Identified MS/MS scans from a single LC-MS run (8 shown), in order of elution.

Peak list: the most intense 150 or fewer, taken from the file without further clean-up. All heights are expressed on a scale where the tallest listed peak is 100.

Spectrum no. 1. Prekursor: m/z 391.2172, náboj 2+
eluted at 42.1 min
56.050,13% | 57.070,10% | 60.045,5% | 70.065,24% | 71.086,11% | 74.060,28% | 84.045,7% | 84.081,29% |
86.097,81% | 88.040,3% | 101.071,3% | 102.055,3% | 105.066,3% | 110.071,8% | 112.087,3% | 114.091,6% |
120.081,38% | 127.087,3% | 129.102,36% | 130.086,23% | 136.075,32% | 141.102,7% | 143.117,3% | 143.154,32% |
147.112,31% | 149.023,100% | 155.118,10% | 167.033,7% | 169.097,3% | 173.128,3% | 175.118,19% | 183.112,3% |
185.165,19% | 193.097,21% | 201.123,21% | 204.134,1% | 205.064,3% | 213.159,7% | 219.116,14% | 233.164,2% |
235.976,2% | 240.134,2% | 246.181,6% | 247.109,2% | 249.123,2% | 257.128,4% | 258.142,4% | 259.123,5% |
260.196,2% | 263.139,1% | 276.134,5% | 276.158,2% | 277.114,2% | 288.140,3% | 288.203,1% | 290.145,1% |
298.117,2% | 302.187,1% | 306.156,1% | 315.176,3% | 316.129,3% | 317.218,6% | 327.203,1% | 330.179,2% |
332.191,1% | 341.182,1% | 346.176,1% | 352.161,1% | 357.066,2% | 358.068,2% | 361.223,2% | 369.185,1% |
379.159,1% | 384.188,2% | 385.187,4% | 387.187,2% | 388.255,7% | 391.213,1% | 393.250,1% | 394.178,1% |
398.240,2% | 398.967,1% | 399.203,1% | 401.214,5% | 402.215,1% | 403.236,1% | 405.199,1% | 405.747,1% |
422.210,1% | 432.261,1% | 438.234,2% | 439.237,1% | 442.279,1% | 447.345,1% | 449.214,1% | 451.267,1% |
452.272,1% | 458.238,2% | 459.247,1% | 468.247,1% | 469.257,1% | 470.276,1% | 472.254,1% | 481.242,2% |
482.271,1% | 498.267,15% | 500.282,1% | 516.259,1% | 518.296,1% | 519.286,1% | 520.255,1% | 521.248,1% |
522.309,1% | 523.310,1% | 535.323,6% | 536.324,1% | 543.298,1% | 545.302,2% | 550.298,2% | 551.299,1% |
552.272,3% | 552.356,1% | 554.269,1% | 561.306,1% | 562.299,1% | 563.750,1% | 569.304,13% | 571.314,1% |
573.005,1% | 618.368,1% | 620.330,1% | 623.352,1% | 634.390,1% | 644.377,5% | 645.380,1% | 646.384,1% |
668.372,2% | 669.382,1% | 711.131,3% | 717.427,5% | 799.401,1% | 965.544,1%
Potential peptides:
1. M(+15.99)VFAGLK (firm)
Ion assignments:
147.11 y1+
260.20 y2+
317.22 y3+
388.26 y4+
535.32 y5+
634.39 y6+
247.11 b2+
394.18 b3+
129.10 y1-H2O+
130.09 y1-NH3+
518.30 y5-NH3+
183.11 b2-CH4SO+
330.18 b3-CH4SO+
401.21 b4-CH4SO+
458.24 b5-CH4SO+
219.12 a2+
276.13 internal FAG
84.08 immonium K-NH3
86.10 immonium L/I
120.08 immonium F
402.22 b4-CH4SO+ isotope
536.32 y5+ isotope

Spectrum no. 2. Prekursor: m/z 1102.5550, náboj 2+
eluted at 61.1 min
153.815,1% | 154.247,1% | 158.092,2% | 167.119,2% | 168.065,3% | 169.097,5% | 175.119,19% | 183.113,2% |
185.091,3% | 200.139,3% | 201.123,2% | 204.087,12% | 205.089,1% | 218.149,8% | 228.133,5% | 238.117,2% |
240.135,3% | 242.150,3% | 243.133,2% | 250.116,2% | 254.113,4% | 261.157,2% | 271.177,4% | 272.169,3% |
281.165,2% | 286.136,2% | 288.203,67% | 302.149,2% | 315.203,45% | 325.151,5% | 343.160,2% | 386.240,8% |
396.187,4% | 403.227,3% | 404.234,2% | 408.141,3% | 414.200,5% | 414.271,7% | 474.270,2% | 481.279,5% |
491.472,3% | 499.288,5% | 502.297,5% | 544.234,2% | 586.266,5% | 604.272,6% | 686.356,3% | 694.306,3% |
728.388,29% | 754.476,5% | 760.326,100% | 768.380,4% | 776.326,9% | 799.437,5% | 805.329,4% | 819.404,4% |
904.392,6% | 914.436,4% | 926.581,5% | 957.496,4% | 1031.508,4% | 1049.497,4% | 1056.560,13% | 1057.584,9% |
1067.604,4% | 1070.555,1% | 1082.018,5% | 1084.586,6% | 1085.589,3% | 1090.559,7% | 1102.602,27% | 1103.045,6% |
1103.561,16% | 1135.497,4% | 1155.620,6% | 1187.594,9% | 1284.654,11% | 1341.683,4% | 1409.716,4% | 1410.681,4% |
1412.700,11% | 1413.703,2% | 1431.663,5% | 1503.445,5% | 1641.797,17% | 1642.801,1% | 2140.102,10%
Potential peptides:
1. KLSSM(+15.99)PSAC(+57.02)AVVSAAPSSAAPAK (good)
Ion assignments:
218.15 y2+
315.20 y3+
386.24 y4+
728.39 y8+
799.44 y9+
957.50 y11+
1056.56 y12+
1155.62 y13+
1641.80 y18+
200.14 y2-H2O+
201.12 y2-NH3+
499.29 b5-CH4SO+
914.44 b9-CH4SO+
1341.68 b14-CH4SO+
1070.56 parent-CH4SO++
240.14 internal AAP
343.16 internal APSS
414.20 internal PSSAA
586.27 internal PSAC(+57.02)AV
1642.80 y18+ isotope

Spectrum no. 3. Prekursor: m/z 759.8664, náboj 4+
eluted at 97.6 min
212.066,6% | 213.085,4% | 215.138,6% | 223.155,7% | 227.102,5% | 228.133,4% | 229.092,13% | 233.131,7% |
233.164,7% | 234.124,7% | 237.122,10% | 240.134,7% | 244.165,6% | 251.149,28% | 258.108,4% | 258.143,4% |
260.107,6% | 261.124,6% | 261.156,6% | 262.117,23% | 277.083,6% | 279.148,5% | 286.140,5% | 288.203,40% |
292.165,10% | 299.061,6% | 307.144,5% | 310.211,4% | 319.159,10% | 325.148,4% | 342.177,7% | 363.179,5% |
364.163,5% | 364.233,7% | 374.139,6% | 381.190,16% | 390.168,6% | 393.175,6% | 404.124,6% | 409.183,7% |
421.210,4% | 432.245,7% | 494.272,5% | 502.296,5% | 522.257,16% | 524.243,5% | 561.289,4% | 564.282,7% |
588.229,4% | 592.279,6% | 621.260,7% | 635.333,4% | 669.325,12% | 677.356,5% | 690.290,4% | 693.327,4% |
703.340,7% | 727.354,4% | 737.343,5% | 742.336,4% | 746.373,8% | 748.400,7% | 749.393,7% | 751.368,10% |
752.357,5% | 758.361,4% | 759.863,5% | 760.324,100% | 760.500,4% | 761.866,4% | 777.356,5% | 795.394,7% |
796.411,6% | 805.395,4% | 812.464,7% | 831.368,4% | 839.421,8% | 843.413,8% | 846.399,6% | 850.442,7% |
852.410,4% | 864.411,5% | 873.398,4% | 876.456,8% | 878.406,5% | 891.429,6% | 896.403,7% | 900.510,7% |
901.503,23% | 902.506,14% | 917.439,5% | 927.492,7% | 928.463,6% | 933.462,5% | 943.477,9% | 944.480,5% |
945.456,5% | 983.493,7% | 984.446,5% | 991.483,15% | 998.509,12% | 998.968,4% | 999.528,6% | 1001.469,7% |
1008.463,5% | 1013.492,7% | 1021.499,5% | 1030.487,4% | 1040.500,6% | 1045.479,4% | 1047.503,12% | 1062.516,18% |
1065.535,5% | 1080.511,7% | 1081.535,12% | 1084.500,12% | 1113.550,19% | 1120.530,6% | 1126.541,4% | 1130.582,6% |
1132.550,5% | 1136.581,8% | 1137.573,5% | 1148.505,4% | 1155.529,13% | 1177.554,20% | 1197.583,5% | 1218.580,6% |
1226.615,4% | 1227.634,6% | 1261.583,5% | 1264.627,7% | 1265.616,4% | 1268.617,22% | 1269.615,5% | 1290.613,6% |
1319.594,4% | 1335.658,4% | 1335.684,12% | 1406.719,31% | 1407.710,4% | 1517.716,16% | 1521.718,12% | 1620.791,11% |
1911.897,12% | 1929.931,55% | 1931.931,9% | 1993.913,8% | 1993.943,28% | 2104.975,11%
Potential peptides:
1. GFGFITYKEPEM(+15.99)VDAAQANRPHEIDGK (firm)
Ion assignments:
319.16 y3+
432.25 y4+
561.29 y5+
795.39 y7+
1065.54 y9+
1136.58 y10+
1264.63 y11+
1335.68 y12+
1406.72 y13+
1521.72 y14+
1620.79 y15+
1993.94 y18+
805.40 y21+++
262.12 b3+
409.18 b4+
522.26 b9++
752.36 y14-H2O++
1929.93 y18-CH4SO+
2104.98 y19-H2O+
878.41 b16-NH3++
234.12 a3+
381.19 a4+
759.86 parent++++
258.11 internal DAA
286.14 internal VDA
342.18 internal AAQA
588.23 internal PEM(+15.99)VD
1407.71 y13+ isotope

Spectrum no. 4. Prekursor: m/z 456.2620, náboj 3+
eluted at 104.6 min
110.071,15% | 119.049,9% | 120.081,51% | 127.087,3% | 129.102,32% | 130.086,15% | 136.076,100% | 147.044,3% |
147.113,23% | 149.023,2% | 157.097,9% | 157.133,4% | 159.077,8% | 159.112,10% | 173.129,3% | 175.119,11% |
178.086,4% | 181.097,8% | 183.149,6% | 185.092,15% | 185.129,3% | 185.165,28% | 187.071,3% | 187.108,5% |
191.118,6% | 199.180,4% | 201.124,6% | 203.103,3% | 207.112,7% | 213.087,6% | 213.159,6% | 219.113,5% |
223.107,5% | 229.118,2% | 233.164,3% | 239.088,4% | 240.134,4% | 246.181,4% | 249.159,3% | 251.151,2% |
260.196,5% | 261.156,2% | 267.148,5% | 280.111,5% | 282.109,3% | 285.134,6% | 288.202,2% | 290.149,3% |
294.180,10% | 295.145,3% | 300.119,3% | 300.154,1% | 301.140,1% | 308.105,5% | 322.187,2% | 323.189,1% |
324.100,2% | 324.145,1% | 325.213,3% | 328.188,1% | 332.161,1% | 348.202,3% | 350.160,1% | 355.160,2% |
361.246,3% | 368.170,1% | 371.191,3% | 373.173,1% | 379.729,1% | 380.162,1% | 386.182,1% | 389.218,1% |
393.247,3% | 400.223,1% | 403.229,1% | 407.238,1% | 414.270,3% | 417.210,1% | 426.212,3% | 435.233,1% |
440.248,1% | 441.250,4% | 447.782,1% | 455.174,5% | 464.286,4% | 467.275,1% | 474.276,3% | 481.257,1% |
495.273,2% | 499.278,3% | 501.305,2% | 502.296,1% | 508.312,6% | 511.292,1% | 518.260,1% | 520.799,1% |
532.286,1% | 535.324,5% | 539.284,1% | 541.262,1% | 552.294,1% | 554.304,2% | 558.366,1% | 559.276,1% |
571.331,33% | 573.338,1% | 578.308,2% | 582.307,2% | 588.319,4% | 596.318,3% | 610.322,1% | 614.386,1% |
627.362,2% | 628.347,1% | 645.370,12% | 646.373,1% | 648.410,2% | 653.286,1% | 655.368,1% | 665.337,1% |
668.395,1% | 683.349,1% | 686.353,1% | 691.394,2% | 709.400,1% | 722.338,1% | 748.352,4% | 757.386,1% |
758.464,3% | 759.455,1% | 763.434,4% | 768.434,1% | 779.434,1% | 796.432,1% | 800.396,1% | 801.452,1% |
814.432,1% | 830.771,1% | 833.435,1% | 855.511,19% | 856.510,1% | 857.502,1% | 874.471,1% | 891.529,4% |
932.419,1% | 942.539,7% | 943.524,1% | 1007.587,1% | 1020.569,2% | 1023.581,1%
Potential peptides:
1. LVDPSPIHFTLK (firm)
Ion assignments:
147.11 y1+
260.20 y2+
361.25 y3+
508.31 y4+
645.37 y5+
758.46 y6+
379.73 y6++
855.51 y7+
942.54 y8+
213.16 b2+
328.19 b3+
129.10 y1-H2O+
130.09 y1-NH3+
627.36 y5-H2O+
628.35 y5-NH3+
511.29 y9-H2O++
185.17 a2+
282.11 internal DPS-H2O
300.12 internal DPS
348.20 internal PIH
368.17 internal HFT-H2O
386.18 internal HFT
435.23 internal SPIH
495.27 internal PIHF
532.29 internal PSPIH
596.32 internal PIHFT
709.40 internal PIHFTL
110.07 immonium H
120.08 immonium F
646.37 y5+ isotope
856.51 y7+ isotope

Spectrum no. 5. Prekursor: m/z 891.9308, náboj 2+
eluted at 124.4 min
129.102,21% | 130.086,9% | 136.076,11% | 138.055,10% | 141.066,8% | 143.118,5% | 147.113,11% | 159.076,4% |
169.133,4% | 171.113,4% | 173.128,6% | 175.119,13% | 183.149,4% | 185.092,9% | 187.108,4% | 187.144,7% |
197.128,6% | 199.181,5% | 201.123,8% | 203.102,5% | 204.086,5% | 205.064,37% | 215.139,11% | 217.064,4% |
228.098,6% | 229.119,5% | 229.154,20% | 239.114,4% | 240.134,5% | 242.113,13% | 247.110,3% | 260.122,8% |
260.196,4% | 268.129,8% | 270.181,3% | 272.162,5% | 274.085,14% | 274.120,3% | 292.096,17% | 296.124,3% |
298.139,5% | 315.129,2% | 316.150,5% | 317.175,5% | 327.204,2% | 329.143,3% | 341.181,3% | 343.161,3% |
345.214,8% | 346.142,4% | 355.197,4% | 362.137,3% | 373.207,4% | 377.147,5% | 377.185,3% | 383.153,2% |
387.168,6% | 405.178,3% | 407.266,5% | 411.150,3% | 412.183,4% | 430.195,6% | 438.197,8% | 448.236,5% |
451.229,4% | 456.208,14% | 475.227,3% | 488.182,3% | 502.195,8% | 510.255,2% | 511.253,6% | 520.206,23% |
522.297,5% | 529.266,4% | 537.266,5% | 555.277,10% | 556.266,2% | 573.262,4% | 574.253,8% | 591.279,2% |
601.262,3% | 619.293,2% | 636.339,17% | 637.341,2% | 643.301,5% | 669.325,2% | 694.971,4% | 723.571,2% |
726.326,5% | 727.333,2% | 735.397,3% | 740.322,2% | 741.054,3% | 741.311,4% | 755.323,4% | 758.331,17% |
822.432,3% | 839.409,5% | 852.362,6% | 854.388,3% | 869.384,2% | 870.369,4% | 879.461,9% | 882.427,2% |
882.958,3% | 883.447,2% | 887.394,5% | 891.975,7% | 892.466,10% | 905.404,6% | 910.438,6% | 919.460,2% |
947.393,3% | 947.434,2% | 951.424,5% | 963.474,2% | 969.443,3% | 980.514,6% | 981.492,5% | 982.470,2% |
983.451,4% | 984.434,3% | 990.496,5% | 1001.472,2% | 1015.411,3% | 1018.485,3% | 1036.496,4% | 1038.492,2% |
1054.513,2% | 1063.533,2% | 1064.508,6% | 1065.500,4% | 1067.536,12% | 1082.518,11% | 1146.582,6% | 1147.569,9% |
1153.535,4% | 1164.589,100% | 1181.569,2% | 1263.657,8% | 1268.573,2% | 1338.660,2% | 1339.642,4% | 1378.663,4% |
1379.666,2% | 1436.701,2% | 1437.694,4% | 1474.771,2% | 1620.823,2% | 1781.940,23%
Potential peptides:
1. M(+15.99)GSLDVPSTGSVNDFLK (firm)
Ion assignments:
147.11 y1+
260.20 y2+
407.27 y3+
522.30 y4+
636.34 y5+
735.40 y6+
822.43 y7+
879.46 y8+
980.51 y9+
1067.54 y10+
1164.59 y11+
1263.66 y12+
1378.66 y13+
205.06 b2+
292.10 b3+
405.18 b4+
520.21 b5+
129.10 y1-H2O+
130.09 y1-NH3+
963.47 y9-NH3+
1146.58 y11-H2O+
1147.57 y11-NH3+
141.07 b2-CH4SO+
228.10 b3-CH4SO+
274.09 b3-H2O+
341.18 b4-CH4SO+
387.17 b4-H2O+
456.21 b5-CH4SO+
502.20 b5-H2O+
555.28 b6-CH4SO+
601.26 b6-H2O+
377.19 a4+
298.14 internal SLD-H2O
316.15 internal SLD
329.14 internal VND
343.16 internal PSTG
377.15 internal NDF
430.20 internal PSTGS
637.34 y5+ isotope
1379.67 y13+ isotope

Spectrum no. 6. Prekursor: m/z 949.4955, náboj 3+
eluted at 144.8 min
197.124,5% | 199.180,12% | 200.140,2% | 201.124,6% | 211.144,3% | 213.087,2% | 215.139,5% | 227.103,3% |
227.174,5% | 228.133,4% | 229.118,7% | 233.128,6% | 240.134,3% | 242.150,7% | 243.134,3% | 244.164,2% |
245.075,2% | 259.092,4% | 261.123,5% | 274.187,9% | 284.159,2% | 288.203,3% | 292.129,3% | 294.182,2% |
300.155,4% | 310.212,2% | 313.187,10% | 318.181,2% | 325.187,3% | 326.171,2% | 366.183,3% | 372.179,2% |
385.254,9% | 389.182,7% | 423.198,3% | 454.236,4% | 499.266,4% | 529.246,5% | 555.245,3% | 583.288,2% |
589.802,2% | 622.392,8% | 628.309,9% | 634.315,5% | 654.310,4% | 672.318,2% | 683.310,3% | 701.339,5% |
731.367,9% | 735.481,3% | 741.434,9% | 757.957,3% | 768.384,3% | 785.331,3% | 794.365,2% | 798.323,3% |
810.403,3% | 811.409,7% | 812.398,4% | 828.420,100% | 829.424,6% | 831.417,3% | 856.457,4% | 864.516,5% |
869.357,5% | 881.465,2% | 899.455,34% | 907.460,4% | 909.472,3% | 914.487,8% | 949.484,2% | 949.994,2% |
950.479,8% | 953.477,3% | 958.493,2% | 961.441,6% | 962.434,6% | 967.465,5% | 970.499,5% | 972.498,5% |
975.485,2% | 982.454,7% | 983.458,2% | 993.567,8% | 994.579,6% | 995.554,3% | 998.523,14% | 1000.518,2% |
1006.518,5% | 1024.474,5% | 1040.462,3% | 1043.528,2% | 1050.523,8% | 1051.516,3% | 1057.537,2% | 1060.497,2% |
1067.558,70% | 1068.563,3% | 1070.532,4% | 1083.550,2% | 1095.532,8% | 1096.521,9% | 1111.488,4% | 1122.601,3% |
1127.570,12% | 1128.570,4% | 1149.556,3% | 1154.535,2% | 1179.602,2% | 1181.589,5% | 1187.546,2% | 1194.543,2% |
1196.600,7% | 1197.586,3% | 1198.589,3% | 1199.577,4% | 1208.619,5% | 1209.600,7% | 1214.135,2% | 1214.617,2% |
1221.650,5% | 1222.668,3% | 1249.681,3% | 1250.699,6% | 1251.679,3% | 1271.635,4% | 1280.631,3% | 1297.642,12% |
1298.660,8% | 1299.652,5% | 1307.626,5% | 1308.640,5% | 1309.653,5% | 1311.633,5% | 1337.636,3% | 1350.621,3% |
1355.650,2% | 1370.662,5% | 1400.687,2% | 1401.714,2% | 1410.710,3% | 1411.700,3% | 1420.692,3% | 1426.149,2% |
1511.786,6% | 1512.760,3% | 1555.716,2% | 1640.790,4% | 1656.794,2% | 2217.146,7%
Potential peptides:
1. AAVAWEPSKPLVIEEVEVAPPSSGEVR (good)
Ion assignments:
274.19 y2+
634.32 y6+
731.37 y7+
366.18 y7++
828.42 y8+
899.46 y9+
998.52 y10+
1127.57 y11+
242.15 b3+
313.19 b4+
499.27 b5+
628.31 b6+
812.40 b8+
810.40 y8-H2O+
1208.62 y12-H2O+
1209.60 y12-NH3+
1214.14 b24-NH3++
300.16 internal EVA
310.21 internal PLV
372.18 internal IEE
555.25 internal PPSSGE
622.39 internal PSKPLV
829.42 y8+ isotope
1128.57 y11+ isotope

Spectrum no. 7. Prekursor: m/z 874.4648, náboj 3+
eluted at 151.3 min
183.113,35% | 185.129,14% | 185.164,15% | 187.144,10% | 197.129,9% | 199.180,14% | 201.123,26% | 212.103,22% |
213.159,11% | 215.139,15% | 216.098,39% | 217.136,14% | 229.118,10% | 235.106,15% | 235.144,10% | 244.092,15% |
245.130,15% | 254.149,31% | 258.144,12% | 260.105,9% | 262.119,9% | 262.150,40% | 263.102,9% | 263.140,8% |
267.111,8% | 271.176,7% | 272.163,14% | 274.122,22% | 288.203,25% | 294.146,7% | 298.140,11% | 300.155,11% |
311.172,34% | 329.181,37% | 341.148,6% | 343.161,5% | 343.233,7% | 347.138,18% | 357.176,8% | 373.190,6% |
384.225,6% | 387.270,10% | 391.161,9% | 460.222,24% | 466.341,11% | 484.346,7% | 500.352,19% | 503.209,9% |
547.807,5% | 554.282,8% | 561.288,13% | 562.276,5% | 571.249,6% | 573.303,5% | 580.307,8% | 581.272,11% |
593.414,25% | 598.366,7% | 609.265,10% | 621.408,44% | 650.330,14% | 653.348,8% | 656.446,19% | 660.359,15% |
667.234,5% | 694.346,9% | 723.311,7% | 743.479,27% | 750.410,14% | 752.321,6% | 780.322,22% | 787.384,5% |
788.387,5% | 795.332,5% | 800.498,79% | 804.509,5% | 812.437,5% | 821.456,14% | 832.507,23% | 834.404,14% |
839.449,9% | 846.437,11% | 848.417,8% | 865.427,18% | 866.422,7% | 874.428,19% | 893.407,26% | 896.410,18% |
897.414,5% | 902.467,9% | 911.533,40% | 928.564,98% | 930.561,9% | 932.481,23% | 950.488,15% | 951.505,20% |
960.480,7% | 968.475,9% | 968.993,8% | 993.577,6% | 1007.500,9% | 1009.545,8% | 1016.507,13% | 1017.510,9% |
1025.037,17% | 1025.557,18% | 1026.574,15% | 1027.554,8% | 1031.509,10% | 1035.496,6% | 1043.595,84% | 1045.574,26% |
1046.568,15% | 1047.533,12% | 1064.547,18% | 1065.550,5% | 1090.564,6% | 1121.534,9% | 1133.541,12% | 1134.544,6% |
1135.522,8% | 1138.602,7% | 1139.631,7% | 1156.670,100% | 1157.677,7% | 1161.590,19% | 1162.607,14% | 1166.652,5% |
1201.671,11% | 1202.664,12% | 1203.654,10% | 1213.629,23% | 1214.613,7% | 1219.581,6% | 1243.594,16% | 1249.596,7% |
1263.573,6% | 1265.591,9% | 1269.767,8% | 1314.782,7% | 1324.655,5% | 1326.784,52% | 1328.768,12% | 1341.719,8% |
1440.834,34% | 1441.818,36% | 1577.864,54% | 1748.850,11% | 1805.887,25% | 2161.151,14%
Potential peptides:
1. LSQMILDNEHNGILDQGSGVLVLR (firm)
Ion assignments:
288.20 y2+
387.27 y3+
500.35 y4+
656.45 y6+
743.48 y7+
800.50 y8+
928.56 y9+
1043.60 y10+
1156.67 y11+
1269.77 y12+
1326.78 y13+
1440.83 y14+
1577.86 y15+
1025.04 y19++
201.12 b2+
329.18 b3+
460.22 b4+
573.30 b5+
271.18 y2-NH3+
911.53 y9-NH3+
1139.63 y11-NH3+
902.47 y17-NH3++
1138.60 y21-NH3++
183.11 b2-H2O+
311.17 b3-H2O+
185.16 internal VL-CO
213.16 internal VL
216.10 internal SQ
217.14 internal MI-CO
229.12 internal LD
244.09 internal NE
245.13 internal MI
260.11 internal QM
267.11 internal EH
343.16 internal LDN
347.14 internal SQM
357.18 internal LDQ
373.19 internal QMI
1157.68 y11+ isotope

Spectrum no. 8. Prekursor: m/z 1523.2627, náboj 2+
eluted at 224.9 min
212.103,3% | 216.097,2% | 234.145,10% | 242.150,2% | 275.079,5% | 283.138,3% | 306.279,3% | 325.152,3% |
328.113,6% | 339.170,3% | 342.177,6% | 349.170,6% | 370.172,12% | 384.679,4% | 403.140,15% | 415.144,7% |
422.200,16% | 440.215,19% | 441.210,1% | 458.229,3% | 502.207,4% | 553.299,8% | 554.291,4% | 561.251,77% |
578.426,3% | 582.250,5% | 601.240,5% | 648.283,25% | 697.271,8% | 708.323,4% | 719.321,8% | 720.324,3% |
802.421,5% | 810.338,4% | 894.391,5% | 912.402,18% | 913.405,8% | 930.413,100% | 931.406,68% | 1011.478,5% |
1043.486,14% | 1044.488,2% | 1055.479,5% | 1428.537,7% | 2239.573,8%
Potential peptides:
1. ELNTIC(+57.02)NQVLALLEDYLLPNASPDDSK (good)
Ion assignments:
234.15 y2+
349.17 y3+
561.25 y5+
648.28 y6+
719.32 y7+
930.41 y9+
458.23 b4+
912.40 y9-H2O+
339.17 b3-H2O+
440.22 b4-H2O+
553.30 b5-H2O+
1055.48 b9-NH3+
212.10 internal PN
216.10 internal NT
275.08 internal C(+57.02)N
283.14 internal PNA
328.11 internal PDD
342.18 internal NQV
370.17 internal PNAS
403.14 internal C(+57.02)NQ
415.14 internal SPDD
502.21 internal C(+57.02)NQV
582.25 internal PNASPD
720.32 y7+ isotope
913.41 y9-H2O+ isotope

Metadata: The sample was prepared from Schistosoma mansoni. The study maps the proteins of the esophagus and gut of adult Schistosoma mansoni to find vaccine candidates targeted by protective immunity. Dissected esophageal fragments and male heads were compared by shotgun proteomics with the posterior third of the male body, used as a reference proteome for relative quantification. Recorded for this sample: material: male posterior third (back end); time: adult, 45 days after mouse infection; sex: male. Digestion was done with trypsin.